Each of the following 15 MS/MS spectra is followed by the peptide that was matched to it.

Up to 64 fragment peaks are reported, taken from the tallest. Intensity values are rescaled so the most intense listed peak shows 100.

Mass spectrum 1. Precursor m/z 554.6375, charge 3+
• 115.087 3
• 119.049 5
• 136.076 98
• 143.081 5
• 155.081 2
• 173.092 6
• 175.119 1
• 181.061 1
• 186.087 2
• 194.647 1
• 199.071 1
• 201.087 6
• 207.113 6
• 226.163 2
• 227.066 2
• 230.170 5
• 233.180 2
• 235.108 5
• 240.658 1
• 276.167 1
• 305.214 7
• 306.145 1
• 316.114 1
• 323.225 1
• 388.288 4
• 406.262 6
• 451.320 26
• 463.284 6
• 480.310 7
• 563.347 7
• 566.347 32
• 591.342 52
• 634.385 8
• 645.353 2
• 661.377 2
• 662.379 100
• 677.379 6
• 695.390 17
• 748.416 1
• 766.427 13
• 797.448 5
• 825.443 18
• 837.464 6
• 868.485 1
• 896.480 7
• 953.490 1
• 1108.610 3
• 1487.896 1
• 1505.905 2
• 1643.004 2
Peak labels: [(115.087, "internal AA-28"), (136.076, "imm. Y"), (143.081, "internal AA"), (173.092, "internal AE-28"), (186.087, "internal GQ"), (201.087, "internal AE"), (207.113, "internal AY-28"), (226.163, "y1(2+)"), (235.108, "internal AY"), (305.214, "whole tag"), (306.145, "internal AYA"), (316.114, "internal AED"), (406.262, "b1"), (451.320, "y1"), (463.284, "b2"), (563.347, "a3"), (566.347, "y2"), (591.342, "b3"), (634.385, "a4"), (645.353, "b4-17"), (662.379, "b4"), (677.379, "y3-18"), (695.390, "y3"), (748.416, "y4-18"), (766.427, "y4"), (797.448, "a5"), (825.443, "b5"), (837.464, "y5"), (868.485, "a6"), (896.480, "b6")]
Proposed sequence: [TMTpro]-TGQAYAAEDK[TMTpro]
Confidence: 99%
Mods: a TMTpro tag on the N-terminus and a TMTpro tag on K10; Share of listed intensity explained: 91%; Bond coverage: 9 of 9; Protein's organism: Python bivittatus

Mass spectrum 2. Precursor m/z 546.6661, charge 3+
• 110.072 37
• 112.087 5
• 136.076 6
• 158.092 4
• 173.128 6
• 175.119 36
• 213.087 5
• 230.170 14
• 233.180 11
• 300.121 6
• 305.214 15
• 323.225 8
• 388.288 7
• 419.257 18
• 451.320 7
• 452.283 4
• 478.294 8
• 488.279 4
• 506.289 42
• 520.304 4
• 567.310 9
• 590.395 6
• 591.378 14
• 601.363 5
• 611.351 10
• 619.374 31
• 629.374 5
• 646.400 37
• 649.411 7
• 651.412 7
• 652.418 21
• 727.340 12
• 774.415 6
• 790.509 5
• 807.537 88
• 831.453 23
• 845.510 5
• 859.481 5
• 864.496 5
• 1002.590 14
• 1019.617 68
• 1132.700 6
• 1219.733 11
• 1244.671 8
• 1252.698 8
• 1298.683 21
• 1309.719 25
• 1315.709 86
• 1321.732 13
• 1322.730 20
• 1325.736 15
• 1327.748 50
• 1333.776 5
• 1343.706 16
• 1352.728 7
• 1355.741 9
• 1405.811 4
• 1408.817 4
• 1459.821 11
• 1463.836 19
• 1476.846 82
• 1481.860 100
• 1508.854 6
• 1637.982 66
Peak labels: [(112.087, "imm. R-17"), (158.092, "y1-17"), (175.119, "y1"), (300.121, "internal PDS"), (305.214, "whole tag"), (419.257, "b1"), (478.294, "a2"), (488.279, "b2-18"), (506.289, "b2"), (590.395, "y2-17"), (591.378, "a3"), (601.363, "b3-18"), (619.374, "b3"), (790.509, "y4-17"), (807.537, "y4"), (831.453, "b5"), (845.510, "internal PDSLK[TMTpro]"), (1002.590, "y6-17"), (1019.617, "y6"), (1132.700, "y7"), (1219.733, "y8"), (1637.982, "parent")]
Proposed sequence: [TMTpro]-NSIPDSLK[TMTpro]R
Confidence: 99%
Mods: a TMTpro tag on the N-terminus and a TMTpro tag on K8; Share of listed intensity explained: 39%; Bond coverage: 5 of 8; Protein's organism: Python bivittatus

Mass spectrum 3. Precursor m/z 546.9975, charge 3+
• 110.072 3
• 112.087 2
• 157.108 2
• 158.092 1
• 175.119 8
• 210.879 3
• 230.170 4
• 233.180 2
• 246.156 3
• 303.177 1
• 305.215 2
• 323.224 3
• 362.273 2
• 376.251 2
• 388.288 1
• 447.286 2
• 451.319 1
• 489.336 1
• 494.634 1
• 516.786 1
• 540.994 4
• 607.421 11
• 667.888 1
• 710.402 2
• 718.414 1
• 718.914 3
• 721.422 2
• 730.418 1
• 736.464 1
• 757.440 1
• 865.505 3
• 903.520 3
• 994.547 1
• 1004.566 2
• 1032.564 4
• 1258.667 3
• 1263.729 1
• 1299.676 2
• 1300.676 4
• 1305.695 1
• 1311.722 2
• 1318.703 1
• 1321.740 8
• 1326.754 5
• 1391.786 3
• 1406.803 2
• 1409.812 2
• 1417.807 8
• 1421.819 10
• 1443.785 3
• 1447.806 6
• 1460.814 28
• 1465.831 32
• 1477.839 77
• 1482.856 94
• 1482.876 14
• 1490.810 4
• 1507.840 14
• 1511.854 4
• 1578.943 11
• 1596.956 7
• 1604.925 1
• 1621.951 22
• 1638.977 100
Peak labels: [(112.087, "imm. R-17"), (157.108, "y1-18"), (158.092, "y1-17"), (175.119, "y1"), (305.215, "whole tag"), (323.224, "b3(2+)"), (376.251, "b1"), (489.336, "b2"), (516.786, "b6(2+)"), (540.994, "parent-18(3+)"), (607.421, "y2"), (736.464, "y3"), (865.505, "y4"), (903.520, "b5"), (994.547, "y5"), (1004.566, "a6"), (1032.564, "b6"), (1263.729, "y7"), (1638.977, "parent")]
Proposed sequence: [TMTpro]-ALREEEK[TMTpro]R
Confidence: 90%
Mods: a TMTpro tag on the N-terminus and a TMTpro tag on K7; Share of listed intensity explained: 28%; Bond coverage: 7 of 7; Protein's organism: Python bivittatus

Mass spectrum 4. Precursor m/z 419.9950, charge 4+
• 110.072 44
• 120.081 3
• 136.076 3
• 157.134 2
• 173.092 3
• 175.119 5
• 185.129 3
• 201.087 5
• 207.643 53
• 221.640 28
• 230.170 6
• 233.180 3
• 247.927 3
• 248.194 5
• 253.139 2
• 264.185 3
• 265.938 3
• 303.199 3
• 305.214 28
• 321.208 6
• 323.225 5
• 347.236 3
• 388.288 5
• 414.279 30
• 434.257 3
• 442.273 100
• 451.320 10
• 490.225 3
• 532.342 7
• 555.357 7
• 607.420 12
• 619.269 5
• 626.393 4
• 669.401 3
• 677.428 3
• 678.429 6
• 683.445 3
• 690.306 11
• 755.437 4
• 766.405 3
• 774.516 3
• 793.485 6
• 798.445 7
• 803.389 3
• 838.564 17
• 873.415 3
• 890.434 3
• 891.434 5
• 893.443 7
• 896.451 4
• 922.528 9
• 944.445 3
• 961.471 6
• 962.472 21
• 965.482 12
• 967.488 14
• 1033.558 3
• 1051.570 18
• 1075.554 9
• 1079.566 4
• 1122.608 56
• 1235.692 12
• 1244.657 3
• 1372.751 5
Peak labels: [(110.072, "imm. H"), (157.134, "internal IA-28"), (173.092, "internal AE-28"), (185.129, "internal IA"), (201.087, "internal AE"), (221.640, "b1(2+)"), (305.214, "whole tag"), (414.279, "a1"), (442.273, "b1"), (451.320, "y1"), (555.357, "b2"), (607.420, "y2"), (626.393, "b3"), (755.437, "b4"), (793.485, "y4"), (922.528, "y5"), (1033.558, "y6-18"), (1051.570, "y6"), (1122.608, "y7"), (1235.692, "y8")]
Proposed sequence: [TMTpro]-HIAEEADRK[TMTpro]
Confidence: 99%
Mods: a TMTpro tag on the N-terminus and a TMTpro tag on K9; Share of listed intensity explained: 57%; Bond coverage: 7 of 8

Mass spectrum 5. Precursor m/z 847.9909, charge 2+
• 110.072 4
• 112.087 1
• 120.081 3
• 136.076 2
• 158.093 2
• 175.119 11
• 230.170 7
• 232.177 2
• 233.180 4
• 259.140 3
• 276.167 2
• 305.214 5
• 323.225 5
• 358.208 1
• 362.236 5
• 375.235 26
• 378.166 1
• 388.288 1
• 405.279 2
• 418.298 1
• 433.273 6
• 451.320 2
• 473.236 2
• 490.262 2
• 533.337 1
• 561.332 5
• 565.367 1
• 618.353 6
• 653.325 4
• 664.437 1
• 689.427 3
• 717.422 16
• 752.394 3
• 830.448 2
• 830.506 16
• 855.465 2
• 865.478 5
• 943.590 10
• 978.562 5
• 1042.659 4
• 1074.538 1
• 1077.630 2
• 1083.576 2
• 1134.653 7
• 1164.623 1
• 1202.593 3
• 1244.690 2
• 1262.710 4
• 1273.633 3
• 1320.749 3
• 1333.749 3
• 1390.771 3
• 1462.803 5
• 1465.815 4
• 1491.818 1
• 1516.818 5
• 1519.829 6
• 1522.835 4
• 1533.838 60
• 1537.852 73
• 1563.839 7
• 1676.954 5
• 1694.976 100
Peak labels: [(112.087, "imm. R-17"), (136.076, "imm. Y"), (158.093, "y1-17"), (175.119, "y1"), (259.140, "y2-17"), (276.167, "y2"), (305.214, "whole tag"), (358.208, "y3-17"), (362.236, "b1"), (375.235, "y3"), (378.166, "internal VYD"), (405.279, "a2"), (433.273, "b2"), (473.236, "y4-17"), (490.262, "y4"), (533.337, "a3"), (561.332, "b3"), (618.353, "b4"), (653.325, "y5"), (689.427, "a5"), (717.422, "b5"), (752.394, "y6"), (830.506, "b6"), (865.478, "y7"), (943.590, "b7"), (978.562, "y8"), (1042.659, "b8"), (1077.630, "y9"), (1134.653, "y10"), (1244.690, "y11-18"), (1262.710, "y11"), (1320.749, "b10"), (1333.749, "y12"), (1694.976, "parent")]
Proposed sequence: [TMTpro]-GAQGVILVYDVTR
Confidence: 99%
Mods: a TMTpro tag on the N-terminus; Share of listed intensity explained: 55%; Bond coverage: 12 of 12

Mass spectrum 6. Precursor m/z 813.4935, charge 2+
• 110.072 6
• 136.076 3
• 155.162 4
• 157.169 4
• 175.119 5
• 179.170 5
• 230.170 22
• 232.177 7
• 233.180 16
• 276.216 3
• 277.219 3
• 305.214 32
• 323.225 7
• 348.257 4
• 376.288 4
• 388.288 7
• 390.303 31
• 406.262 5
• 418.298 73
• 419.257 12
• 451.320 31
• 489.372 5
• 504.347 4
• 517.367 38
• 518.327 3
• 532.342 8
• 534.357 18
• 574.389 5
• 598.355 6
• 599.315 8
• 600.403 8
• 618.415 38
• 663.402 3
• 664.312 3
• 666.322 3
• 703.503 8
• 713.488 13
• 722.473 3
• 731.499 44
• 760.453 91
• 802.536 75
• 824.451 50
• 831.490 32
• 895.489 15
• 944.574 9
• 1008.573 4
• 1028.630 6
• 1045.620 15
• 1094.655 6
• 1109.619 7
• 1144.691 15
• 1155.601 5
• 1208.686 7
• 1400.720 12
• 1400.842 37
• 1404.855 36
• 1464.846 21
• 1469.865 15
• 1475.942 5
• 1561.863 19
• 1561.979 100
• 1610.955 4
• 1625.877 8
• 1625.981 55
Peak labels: [(305.214, "whole tag"), (390.303, "a1"), (418.298, "b1"), (451.320, "y1"), (489.372, "a2"), (517.367, "b2"), (534.357, "y2-64"), (598.355, "y2"), (600.403, "b3-18"), (618.415, "b3"), (663.402, "y3-64"), (703.503, "a4"), (713.488, "b4-18"), (731.499, "b4"), (760.453, "y4-64"), (802.536, "b5"), (824.451, "y4"), (831.490, "y5-64"), (895.489, "y5"), (944.574, "y6-64"), (1008.573, "y6"), (1028.630, "b7"), (1045.620, "y7-64"), (1109.619, "y7"), (1144.691, "y8-64"), (1208.686, "y8"), (1625.981, "parent")]
Proposed sequence: [TMTpro]-IVTLAPEM[Oxidation]K[TMTpro]
Confidence: 99%
Mods: a TMTpro tag on the N-terminus, oxidation on M8 and a TMTpro tag on K9; Share of listed intensity explained: 63%; Bond coverage: 7 of 8; Protein's organism: Python bivittatus

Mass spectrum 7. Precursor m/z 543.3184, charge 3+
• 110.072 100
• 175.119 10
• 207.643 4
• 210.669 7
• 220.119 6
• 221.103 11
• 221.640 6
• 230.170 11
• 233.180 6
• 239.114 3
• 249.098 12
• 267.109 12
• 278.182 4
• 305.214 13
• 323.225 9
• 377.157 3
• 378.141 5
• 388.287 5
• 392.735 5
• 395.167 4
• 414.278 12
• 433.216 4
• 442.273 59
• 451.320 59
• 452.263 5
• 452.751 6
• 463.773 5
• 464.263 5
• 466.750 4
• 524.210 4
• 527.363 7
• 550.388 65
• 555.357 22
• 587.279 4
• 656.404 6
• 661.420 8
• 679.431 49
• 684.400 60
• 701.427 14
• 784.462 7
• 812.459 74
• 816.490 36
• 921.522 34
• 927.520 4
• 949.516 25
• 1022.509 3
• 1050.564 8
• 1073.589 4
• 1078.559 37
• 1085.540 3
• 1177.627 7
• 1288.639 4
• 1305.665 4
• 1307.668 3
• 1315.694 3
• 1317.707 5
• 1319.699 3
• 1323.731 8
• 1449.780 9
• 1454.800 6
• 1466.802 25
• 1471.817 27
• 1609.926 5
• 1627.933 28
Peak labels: [(110.072, "imm. H"), (221.640, "b1(2+)"), (239.114, "internal HE-28"), (249.098, "internal HE-18"), (267.109, "internal HE"), (278.182, "b2(2+)"), (305.214, "whole tag"), (377.157, "internal EQH-18"), (395.167, "internal EQH"), (414.278, "a1"), (442.273, "b1"), (451.320, "y1"), (463.773, "y5-18(2+)"), (464.263, "y5-17(2+)"), (466.750, "b5-17(2+)"), (524.210, "internal EQHE"), (527.363, "a2"), (550.388, "y2"), (555.357, "b2"), (656.404, "a3"), (661.420, "y3-18"), (679.431, "y3"), (684.400, "b3"), (784.462, "a4"), (812.459, "b4"), (816.490, "y4"), (921.522, "a5"), (927.520, "y5-17"), (949.516, "b5"), (1050.564, "a6"), (1073.589, "y6"), (1078.559, "b6"), (1177.627, "b7"), (1627.933, "parent")]
Proposed sequence: [TMTpro]-HIEQHEVK[TMTpro]
Confidence: 99%
Mods: a TMTpro tag on the N-terminus and a TMTpro tag on K8; Share of listed intensity explained: 78%; Bond coverage: 7 of 7; Protein's organism: Python bivittatus

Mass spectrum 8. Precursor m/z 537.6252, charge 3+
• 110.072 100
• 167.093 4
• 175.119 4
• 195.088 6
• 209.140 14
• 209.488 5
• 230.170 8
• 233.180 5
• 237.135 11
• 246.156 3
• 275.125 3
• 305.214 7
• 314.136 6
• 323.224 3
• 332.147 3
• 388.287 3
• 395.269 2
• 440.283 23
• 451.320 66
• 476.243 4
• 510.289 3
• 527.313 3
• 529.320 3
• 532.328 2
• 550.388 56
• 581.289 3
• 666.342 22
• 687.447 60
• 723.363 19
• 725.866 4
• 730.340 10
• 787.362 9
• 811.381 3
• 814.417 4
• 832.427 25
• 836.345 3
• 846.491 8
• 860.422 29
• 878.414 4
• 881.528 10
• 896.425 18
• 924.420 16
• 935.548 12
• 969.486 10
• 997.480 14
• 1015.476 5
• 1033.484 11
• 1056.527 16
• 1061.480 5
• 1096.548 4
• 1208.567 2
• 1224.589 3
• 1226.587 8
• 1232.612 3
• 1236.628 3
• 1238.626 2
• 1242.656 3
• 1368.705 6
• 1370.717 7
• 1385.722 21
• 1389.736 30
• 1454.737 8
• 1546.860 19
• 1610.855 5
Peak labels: [(110.072, "imm. H"), (167.093, "internal GH-28"), (195.088, "internal GH"), (209.140, "internal HV-28"), (237.135, "internal HV"), (275.125, "internal HH"), (305.214, "whole tag"), (332.147, "internal GHH"), (440.283, "a1"), (451.320, "y1"), (550.388, "y2"), (666.342, "b3-64"), (687.447, "y3"), (723.363, "b4-64"), (730.340, "b3"), (787.362, "b4"), (860.422, "b5-64"), (881.528, "y5"), (896.425, "a5"), (924.420, "b5"), (997.480, "b6-64"), (1033.484, "a6"), (1061.480, "b6"), (1096.548, "b7-64"), (1610.855, "parent")]
Proposed sequence: [TMTpro]-YM[Oxidation]DGHHVK[TMTpro]
Confidence: 99%
Mods: a TMTpro tag on the N-terminus, oxidation on M2 and a TMTpro tag on K8; Share of listed intensity explained: 66%; Bond coverage: 5 of 7; Protein's organism: Python bivittatus

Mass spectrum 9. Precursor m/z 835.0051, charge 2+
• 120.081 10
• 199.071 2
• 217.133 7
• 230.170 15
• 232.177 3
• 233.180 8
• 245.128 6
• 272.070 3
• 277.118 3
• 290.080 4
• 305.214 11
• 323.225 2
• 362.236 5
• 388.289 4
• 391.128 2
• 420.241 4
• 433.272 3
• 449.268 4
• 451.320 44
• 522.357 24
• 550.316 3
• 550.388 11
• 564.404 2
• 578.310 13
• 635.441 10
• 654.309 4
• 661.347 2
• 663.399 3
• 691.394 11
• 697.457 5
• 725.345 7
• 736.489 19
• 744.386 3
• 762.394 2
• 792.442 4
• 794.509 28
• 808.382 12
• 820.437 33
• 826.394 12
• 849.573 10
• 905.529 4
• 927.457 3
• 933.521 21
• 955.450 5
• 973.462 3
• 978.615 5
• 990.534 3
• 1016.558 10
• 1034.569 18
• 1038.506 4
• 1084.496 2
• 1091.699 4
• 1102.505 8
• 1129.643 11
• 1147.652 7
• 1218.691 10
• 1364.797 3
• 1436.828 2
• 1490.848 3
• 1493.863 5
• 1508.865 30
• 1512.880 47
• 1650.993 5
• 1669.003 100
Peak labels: [(305.214, "whole tag"), (362.236, "b1"), (449.268, "b2"), (451.320, "y1"), (522.357, "y2"), (550.316, "a3"), (578.310, "b3"), (635.441, "y3"), (663.399, "a4"), (691.394, "b4"), (736.489, "y4"), (792.442, "a5"), (820.437, "b5"), (849.573, "y5"), (905.529, "a6"), (933.521, "b6"), (978.615, "y6"), (1016.558, "b7-18"), (1034.569, "b7"), (1091.699, "y7"), (1129.643, "b8-18"), (1147.652, "b8"), (1218.691, "b9"), (1669.003, "parent")]
Proposed sequence: [TMTpro]-GSELEITIAK[TMTpro]
Confidence: 99%
Mods: a TMTpro tag on the N-terminus and a TMTpro tag on K10; Share of listed intensity explained: 57%; Bond coverage: 9 of 9; Protein's organism: Python bivittatus

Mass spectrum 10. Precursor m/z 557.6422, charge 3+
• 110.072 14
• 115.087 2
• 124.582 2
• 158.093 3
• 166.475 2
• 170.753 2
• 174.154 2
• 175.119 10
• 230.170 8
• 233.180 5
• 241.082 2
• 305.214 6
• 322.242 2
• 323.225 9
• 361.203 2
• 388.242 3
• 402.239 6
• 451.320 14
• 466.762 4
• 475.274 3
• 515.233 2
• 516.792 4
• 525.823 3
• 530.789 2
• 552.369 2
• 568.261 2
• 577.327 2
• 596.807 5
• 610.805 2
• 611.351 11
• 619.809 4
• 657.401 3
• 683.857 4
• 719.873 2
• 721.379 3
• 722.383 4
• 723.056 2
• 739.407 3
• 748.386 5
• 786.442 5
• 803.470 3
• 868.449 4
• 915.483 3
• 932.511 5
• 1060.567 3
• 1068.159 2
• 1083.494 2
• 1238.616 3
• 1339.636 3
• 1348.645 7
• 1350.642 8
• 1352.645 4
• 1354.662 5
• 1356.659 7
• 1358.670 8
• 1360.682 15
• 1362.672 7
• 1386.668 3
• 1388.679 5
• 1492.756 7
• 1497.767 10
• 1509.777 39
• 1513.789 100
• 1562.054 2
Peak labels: [(305.214, "whole tag"), (402.239, "b5(2+)"), (451.320, "y1"), (466.762, "b6(2+)"), (530.789, "b7(2+)"), (596.807, "y8-18(2+)"), (610.805, "b8(2+)"), (611.351, "y2"), (657.401, "b4-17"), (722.383, "y3-17"), (739.407, "y3"), (786.442, "b5-17"), (803.470, "b5"), (868.449, "y4"), (915.483, "b6-17"), (932.511, "b6"), (1060.567, "b7")]
Proposed sequence: [TMTpro]-RGGVEEQC[Carbamidomethyl]K[TMTpro]
Confidence: 98%
Mods: a TMTpro tag on the N-terminus, carbamidomethylation on C8 and a TMTpro tag on K9; Share of listed intensity explained: 19%; Bond coverage: 4 of 8; Protein's organism: Python bivittatus

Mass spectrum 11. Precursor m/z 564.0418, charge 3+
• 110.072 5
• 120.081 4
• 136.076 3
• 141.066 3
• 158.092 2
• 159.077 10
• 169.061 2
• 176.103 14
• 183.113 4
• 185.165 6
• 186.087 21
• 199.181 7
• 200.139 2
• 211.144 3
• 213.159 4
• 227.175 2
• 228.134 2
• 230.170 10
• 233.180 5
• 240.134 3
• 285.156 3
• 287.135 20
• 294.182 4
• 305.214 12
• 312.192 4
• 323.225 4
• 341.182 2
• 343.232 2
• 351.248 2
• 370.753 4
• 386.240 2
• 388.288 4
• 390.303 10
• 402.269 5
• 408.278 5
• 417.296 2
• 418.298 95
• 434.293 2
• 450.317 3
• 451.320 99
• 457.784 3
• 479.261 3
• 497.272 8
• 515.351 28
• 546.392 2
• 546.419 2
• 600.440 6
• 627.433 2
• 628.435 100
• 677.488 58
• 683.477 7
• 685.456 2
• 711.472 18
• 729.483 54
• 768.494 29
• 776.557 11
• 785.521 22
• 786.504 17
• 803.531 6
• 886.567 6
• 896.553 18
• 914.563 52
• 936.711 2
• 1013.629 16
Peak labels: [(141.066, "internal TG-18"), (158.092, "internal GQ-28"), (159.077, "internal TG"), (185.165, "internal VL-28"), (186.087, "internal GQ"), (199.181, "internal LL-28"), (200.139, "internal QV-28"), (211.144, "internal PL"), (213.159, "internal VL"), (227.175, "internal LL"), (228.134, "internal QV"), (285.156, "internal GQV"), (287.135, "internal TGQ"), (294.182, "internal PLT-18"), (305.214, "whole tag"), (312.192, "internal PLT"), (390.303, "a1"), (418.298, "b1"), (434.293, "y1-17"), (451.320, "y1"), (497.272, "internal PLTGQ"), (515.351, "b2"), (546.392, "y2-18"), (600.440, "a3"), (628.435, "b3"), (677.488, "y3"), (711.472, "b4-18"), (729.483, "b4"), (768.494, "b5-18"), (776.557, "y4"), (786.504, "b5"), (886.567, "a6"), (896.553, "b6-18"), (914.563, "b6"), (1013.629, "b7")]
Proposed sequence: [TMTpro]-LPLTGQVLLK[TMTpro]
Confidence: 99%
Mods: a TMTpro tag on the N-terminus and a TMTpro tag on K10; Share of listed intensity explained: 84%; Bond coverage: 8 of 9; Protein's organism: Python bivittatus

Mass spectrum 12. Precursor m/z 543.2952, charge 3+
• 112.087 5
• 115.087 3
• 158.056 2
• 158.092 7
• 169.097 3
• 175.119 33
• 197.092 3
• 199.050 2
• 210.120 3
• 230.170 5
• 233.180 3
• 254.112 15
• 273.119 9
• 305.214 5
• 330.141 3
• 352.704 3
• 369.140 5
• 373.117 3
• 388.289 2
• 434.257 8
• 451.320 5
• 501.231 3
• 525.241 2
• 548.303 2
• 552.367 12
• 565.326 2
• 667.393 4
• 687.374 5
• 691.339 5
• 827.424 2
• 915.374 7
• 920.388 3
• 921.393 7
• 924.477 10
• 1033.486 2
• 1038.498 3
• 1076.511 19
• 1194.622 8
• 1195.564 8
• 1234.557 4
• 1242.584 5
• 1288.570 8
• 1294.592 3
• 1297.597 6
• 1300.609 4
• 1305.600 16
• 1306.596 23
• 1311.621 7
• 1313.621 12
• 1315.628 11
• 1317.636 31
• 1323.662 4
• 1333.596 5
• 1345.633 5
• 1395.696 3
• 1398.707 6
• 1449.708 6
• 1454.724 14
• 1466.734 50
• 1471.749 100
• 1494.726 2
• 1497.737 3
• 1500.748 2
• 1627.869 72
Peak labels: [(112.087, "imm. R-17"), (305.214, "whole tag"), (352.704, "b3(2+)"), (434.257, "b1"), (451.320, "y1"), (548.303, "b2"), (552.367, "y2"), (667.393, "y3"), (687.374, "b3-17"), (827.424, "y4"), (924.477, "y5"), (1076.511, "b6"), (1194.622, "y7"), (1627.869, "parent")]
Proposed sequence: [TMTpro]-ENRPC[Carbamidomethyl]DTK[TMTpro]
Confidence: 90%
Mods: a TMTpro tag on the N-terminus, carbamidomethylation on C5 and a TMTpro tag on K8; Share of listed intensity explained: 25%; Bond coverage: 7 of 7; Protein's organism: Python bivittatus

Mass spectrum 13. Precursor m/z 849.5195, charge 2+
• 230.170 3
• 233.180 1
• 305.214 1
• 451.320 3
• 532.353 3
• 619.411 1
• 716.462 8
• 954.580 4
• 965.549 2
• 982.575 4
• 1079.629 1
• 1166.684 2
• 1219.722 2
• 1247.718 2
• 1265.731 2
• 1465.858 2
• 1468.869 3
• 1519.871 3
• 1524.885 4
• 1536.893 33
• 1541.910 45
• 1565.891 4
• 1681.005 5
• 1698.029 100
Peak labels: [(305.214, "whole tag"), (451.320, "y1"), (532.353, "b2"), (619.411, "y3"), (716.462, "y4"), (954.580, "a8"), (965.549, "b8-17"), (982.575, "b8"), (1079.629, "b9"), (1166.684, "y10"), (1219.722, "a11"), (1247.718, "b11"), (1698.029, "parent")]
Proposed sequence: [TMTpro]-ARPGPAGAPPAK[TMTpro]
Confidence: 90%
Mods: a TMTpro tag on the N-terminus and a TMTpro tag on K12; Share of listed intensity explained: 56%; Bond coverage: 4 of 11; Protein's organism: Python bivittatus

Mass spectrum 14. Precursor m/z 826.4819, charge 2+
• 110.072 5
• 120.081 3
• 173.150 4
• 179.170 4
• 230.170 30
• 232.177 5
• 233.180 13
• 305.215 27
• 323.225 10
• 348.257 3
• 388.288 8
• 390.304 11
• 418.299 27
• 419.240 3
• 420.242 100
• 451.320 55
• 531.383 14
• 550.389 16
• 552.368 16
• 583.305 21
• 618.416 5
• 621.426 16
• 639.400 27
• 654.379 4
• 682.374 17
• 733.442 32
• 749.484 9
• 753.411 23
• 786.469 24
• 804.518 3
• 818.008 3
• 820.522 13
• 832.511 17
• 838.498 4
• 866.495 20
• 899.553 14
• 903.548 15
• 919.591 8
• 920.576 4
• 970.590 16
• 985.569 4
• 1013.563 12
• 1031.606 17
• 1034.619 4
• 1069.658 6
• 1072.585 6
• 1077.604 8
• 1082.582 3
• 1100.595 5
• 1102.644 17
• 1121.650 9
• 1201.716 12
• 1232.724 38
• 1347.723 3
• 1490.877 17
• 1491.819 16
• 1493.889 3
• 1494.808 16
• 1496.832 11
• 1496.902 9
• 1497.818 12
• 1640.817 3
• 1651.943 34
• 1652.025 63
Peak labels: [(120.081, "imm. F"), (305.215, "whole tag"), (420.242, "b1"), (451.320, "y1"), (552.368, "y2"), (583.305, "b2"), (639.400, "y3"), (654.379, "a3"), (682.374, "b3"), (753.411, "b4"), (786.469, "y4"), (838.498, "a5"), (866.495, "b5"), (899.553, "y5"), (970.590, "y6"), (985.569, "a6"), (1013.563, "b6"), (1069.658, "y7"), (1082.582, "b7-18"), (1100.595, "b7"), (1232.724, "y8")]
Proposed sequence: [TMTpro]-DYVALFSTK[TMTpro]
Confidence: 99%
Mods: a TMTpro tag on the N-terminus and a TMTpro tag on K9; Share of listed intensity explained: 45%; Bond coverage: 8 of 8; Protein's organism: Python bivittatus

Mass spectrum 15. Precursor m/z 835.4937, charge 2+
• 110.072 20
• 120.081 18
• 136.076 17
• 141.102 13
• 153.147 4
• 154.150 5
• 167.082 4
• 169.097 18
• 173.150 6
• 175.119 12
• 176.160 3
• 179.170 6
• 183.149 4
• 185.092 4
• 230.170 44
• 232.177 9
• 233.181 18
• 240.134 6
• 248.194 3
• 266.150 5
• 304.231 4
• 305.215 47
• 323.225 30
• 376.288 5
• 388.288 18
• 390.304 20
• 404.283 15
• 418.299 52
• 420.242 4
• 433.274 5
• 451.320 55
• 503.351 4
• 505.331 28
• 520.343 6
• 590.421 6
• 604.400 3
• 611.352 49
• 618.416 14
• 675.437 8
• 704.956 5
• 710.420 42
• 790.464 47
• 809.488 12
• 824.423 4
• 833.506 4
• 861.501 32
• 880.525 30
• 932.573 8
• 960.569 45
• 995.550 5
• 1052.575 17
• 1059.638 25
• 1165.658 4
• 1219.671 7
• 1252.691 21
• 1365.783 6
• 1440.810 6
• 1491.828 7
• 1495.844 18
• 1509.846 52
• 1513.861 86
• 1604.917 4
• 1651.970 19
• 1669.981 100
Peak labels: [(305.215, "whole tag"), (390.304, "a1"), (418.299, "b1"), (451.320, "y1"), (505.331, "b2"), (590.421, "a3"), (611.352, "y2"), (618.416, "b3"), (675.437, "b4"), (710.420, "y3"), (790.464, "b5"), (809.488, "y4"), (833.506, "a6"), (861.501, "b6"), (880.525, "y5"), (932.573, "a7"), (960.569, "b7"), (995.550, "y6"), (1052.575, "y7"), (1059.638, "b8"), (1165.658, "y8"), (1219.671, "b9"), (1252.691, "y9"), (1669.981, "parent")]
Proposed sequence: [TMTpro]-LSLGDAVVC[Carbamidomethyl]K[TMTpro]
Confidence: 99%
Mods: a TMTpro tag on the N-terminus, carbamidomethylation on C9 and a TMTpro tag on K10; Share of listed intensity explained: 57%; Bond coverage: 9 of 9; Protein's organism: Python bivittatus

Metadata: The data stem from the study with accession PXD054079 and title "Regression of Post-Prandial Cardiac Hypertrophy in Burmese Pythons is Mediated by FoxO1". Species sampled: Python bivittatus. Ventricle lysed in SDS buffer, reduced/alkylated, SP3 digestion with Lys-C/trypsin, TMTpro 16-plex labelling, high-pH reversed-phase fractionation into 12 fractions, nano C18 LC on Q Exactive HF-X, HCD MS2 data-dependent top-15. Digestion: trypsin. Measured on Q Exactive HF-X. Fragment m/z values are singly charged equivalents where a charge could be assigned, and as recorded otherwise.